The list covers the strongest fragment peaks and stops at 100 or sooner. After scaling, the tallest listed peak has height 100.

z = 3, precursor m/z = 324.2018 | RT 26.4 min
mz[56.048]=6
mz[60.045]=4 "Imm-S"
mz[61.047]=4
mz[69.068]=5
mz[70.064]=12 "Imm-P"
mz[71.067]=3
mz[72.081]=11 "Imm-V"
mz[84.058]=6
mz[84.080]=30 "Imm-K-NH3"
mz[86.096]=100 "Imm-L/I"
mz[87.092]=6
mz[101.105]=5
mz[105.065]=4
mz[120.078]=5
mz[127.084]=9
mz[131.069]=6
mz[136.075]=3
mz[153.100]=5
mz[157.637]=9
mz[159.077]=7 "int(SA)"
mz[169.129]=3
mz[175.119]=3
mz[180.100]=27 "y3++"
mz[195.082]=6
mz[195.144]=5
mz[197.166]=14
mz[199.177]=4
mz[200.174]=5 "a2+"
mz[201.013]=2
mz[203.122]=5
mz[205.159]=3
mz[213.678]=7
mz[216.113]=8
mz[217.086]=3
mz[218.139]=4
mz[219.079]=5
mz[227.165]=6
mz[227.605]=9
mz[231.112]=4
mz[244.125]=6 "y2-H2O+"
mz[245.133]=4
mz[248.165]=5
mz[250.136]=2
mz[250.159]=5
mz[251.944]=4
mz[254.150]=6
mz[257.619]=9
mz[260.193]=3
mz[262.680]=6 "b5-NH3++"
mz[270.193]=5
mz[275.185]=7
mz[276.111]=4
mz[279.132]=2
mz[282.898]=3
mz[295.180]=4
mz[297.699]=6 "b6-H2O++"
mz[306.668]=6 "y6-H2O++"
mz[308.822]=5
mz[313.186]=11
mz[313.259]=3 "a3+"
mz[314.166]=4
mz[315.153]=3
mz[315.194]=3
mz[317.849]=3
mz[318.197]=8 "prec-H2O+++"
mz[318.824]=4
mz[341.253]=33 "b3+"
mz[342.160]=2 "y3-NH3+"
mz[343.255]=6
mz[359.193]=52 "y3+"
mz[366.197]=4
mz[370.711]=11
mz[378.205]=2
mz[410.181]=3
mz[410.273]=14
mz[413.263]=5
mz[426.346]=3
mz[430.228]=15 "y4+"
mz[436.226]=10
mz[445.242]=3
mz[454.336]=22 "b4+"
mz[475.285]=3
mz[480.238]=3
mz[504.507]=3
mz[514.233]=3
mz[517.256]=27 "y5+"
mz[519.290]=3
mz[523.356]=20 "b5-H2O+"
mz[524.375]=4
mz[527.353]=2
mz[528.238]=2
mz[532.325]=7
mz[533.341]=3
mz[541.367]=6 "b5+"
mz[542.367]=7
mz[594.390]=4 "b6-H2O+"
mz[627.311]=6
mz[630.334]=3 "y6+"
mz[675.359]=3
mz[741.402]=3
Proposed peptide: KVIISAPS[+27.9949]K (moderate, 80%); alternatively anything else (very weak, 20%)
Neutral mass: 969.584 Da

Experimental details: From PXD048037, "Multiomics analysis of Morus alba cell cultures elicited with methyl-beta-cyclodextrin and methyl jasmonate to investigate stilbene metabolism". Sample from Morus alba. Conditions of this sample: material: suspension culture cells; extract: total protein, phenol extraction, tryptic digest. The protein sample was treated with trypsin for digestion. Run on 6550 iFunnel Q-TOF LC/MS, fragmented with CID.